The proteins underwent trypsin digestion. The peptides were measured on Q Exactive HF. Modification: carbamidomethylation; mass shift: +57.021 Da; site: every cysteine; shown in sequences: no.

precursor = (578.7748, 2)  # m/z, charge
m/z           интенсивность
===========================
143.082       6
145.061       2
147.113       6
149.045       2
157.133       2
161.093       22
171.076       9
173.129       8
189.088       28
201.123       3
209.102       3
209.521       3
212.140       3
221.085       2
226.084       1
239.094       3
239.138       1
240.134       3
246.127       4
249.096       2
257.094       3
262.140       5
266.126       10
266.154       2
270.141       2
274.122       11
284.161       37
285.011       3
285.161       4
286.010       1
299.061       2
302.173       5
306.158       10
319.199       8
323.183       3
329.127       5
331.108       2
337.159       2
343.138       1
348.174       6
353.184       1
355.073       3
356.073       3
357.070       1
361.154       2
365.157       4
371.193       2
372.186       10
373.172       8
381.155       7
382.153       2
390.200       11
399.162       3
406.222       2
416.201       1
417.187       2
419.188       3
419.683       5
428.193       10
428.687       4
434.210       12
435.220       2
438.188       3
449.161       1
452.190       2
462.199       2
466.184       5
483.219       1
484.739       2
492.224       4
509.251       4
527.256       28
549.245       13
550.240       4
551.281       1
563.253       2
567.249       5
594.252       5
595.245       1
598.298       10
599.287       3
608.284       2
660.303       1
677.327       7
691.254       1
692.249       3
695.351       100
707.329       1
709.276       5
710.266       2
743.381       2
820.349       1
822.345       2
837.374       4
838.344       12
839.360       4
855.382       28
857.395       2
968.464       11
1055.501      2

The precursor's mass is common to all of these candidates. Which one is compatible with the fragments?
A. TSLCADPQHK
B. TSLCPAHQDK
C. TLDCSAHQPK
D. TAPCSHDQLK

Answer: B

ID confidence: 99%
Ion assignments: 695.35 is y(6); 284.16 is b(3)-H2O; 527.26 is y(4); 855.38 is y(7); 189.09 is b(2); 161.09 is a(2); 549.25 is int PAHQD; 838.34 is y(7)-NH3; 434.21 is a(4); 390.20 is y(3); 968.46 is y(8); 274.12 is int LC; 306.16 is int PAH; 598.30 is y(5); 266.13 is int HQ; 428.19 is y(7) 2+; 372.19 is y(3)-H2O; 171.08 is b(2)-H2O; 373.17 is y(3)-NH3; 173.13 is int SL-CO; 381.16 is int HQD; 348.17 is y(6) 2+; 147.11 is y(1); 419.68 is y(7)-NH3 2+; 302.17 is b(3); 262.14 is y(2); 329.13 is int CPA; 246.13 is int LC-CO; 837.37 is y(7)-H2O; 509.25 is y(4)-H2O; 419.19 is y(7)-H2O 2+; 201.12 is int SL; 361.15 is int SLC; 452.19 is int AHQD; 1055.50 is y(9); 462.20 is b(4); 484.74 is y(8) 2+